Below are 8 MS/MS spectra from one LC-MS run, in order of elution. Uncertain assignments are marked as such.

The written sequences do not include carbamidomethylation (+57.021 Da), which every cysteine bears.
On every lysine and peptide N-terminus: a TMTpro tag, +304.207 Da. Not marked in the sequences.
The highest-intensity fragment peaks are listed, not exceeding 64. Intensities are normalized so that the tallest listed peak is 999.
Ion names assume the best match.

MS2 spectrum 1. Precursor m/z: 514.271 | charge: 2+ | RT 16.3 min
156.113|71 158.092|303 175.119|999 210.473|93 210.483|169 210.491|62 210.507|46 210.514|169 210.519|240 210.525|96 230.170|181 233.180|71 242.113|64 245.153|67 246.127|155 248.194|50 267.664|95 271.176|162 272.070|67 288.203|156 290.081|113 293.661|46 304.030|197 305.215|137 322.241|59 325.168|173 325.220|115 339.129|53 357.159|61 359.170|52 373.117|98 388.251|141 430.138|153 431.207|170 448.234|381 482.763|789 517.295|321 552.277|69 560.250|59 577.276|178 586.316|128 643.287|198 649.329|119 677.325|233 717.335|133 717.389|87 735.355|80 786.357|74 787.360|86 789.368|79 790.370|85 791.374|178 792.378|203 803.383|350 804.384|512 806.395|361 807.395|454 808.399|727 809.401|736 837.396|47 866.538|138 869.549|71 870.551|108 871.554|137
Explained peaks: no assignments
Likeliest peptide: unidentified

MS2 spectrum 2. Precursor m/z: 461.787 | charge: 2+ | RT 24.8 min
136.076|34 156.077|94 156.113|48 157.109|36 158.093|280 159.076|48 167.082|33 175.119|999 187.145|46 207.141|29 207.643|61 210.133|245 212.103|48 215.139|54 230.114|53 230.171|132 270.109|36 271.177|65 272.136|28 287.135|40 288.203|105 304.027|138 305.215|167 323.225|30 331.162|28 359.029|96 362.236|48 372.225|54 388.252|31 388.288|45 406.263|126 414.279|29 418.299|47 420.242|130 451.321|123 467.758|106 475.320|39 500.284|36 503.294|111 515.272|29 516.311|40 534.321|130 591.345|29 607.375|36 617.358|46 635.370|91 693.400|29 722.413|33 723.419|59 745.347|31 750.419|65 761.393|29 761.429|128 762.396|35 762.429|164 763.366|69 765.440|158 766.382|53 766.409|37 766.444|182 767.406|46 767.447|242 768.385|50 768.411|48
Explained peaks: no assignments
Likeliest peptide: none found

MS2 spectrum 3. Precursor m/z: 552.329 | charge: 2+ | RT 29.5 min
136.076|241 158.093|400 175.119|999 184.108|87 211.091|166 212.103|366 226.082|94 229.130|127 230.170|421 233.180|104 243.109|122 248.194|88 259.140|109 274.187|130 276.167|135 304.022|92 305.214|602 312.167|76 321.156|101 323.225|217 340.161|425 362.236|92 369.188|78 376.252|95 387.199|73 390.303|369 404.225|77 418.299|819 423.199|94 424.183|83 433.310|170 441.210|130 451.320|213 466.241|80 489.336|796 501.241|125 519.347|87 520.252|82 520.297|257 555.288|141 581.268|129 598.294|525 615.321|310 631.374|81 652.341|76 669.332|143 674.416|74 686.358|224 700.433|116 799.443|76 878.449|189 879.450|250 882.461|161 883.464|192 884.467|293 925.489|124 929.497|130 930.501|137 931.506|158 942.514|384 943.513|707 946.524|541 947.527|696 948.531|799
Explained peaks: y1 +R at 175.12 | y2 +T at 276.17 | y3 +Q at 404.23 | y5 +PN at 615.32 | y6 +A at 686.36 | b1 +L at 418.30 | b2 +A at 489.34 | b4 +PN at 700.43 | y1-NH3 at 158.09 | y2-NH3 at 259.14 | y3-NH3 at 387.20 | y4-NH3 at 501.24 | y5-NH3 at 598.29 | y6-NH3 at 669.33 | a1 at 390.30 | internal PNQ at 340.16 | internal PNQT at 441.21 | intact tag at 305.21
Likeliest peptide: LAPNQTR 70%; alternatively something unlisted 30%

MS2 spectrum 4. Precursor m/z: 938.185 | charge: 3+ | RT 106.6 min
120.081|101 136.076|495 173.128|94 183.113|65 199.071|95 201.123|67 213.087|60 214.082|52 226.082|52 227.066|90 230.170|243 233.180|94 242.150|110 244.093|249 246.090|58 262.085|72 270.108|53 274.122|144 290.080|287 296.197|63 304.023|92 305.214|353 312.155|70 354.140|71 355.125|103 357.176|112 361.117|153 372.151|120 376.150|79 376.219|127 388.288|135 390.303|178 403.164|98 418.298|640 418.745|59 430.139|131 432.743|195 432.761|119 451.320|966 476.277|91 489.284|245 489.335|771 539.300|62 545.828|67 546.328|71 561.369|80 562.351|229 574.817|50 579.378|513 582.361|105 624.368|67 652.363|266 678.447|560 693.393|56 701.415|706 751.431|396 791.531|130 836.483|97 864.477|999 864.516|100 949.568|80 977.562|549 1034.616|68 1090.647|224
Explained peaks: no assignments
Likeliest peptide: unassigned

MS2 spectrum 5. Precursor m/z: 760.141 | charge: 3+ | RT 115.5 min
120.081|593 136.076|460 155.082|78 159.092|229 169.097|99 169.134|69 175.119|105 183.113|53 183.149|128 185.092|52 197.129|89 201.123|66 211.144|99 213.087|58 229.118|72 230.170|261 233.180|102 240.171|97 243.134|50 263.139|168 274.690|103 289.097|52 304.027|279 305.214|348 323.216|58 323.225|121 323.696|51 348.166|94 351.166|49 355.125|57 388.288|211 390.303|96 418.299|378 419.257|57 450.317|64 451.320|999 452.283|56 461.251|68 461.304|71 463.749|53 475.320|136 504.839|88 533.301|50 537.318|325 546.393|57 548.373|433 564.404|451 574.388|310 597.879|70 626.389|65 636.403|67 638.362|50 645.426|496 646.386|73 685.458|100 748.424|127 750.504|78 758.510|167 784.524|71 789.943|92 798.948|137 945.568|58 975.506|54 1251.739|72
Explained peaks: no assignments
Likeliest peptide: none found

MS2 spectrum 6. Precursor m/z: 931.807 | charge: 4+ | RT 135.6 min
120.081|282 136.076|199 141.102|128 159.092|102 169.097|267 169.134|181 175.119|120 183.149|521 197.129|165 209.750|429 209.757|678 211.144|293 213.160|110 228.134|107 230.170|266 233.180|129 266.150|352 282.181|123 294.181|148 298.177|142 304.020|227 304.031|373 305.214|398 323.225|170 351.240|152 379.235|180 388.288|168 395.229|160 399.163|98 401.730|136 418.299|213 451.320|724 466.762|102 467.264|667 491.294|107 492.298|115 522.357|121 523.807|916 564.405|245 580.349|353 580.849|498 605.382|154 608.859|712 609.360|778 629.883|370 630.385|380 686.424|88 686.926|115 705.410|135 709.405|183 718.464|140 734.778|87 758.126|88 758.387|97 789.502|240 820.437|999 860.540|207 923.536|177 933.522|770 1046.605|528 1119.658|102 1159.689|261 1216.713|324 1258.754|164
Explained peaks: no assignments
Likeliest peptide: none found

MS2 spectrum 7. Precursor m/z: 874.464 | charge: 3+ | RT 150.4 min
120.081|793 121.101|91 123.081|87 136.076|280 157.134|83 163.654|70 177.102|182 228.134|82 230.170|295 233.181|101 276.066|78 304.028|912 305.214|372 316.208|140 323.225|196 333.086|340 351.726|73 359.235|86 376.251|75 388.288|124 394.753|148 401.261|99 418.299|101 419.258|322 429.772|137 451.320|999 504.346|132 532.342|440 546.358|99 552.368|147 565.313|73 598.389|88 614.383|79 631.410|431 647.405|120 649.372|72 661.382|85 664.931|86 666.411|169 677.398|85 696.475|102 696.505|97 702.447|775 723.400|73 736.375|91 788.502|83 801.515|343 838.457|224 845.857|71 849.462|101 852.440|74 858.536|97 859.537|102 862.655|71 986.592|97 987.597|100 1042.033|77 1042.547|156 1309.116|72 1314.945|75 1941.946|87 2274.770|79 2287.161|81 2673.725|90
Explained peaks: no assignments
Likeliest peptide: no peptide assigned
Part of the spectrum fits: NIVAVGAGFCDGLGFGDNTK/3 at m/z 874.13, with y1 at 451.32 | b2 at 532.34 | y2 at 552.37 | b3 at 631.41 | y3 at 666.41 | b4 at 702.45 | b5 at 801.52 | y5 at 838.46 | b6 at 858.54 | b8 at 986.59 | y7 at 1042.55

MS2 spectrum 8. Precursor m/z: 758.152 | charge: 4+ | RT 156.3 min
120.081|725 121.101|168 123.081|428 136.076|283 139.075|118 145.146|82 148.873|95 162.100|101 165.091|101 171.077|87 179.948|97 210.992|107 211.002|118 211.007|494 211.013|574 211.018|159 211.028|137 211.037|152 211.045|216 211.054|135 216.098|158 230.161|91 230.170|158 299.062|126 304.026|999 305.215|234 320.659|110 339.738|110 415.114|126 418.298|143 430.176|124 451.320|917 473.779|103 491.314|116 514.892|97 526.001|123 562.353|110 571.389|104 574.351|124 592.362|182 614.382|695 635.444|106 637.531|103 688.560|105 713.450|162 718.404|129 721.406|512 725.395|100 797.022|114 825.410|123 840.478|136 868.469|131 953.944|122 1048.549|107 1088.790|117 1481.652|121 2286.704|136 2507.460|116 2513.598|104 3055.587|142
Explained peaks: no assignments
Likeliest peptide: none found

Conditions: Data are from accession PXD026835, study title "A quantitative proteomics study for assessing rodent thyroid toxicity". Derived from Rattus norvegicus. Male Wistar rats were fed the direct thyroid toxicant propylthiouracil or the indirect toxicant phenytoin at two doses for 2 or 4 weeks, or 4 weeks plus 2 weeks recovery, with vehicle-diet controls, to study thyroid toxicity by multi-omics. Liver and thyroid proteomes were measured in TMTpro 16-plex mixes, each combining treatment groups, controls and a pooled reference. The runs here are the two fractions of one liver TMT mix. Sample details: strain: Wistar (RjHan:WI), male; material: liver; fraction: 1. The digestion used trypsin. Instrument and fragmentation method: Q Exactive HF, HCD.